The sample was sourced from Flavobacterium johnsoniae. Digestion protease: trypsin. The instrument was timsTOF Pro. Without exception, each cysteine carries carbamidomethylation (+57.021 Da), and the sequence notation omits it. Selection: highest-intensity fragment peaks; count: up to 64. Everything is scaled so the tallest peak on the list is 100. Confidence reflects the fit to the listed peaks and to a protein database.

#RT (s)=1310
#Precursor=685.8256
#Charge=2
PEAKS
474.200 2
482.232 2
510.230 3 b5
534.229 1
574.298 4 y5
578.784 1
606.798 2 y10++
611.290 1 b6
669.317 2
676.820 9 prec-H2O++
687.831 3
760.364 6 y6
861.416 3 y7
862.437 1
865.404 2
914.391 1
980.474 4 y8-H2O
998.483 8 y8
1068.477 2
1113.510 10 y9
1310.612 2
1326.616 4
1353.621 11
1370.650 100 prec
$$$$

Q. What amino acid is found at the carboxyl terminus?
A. Arginine, R.

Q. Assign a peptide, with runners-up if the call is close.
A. TGVDHTWNGVER, very high, 99%

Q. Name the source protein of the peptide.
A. TonB-dependent receptor (BKM63_07250, A0A1J7BVF0), residues 532 to 543 (other genes whose proteins hold it: 1).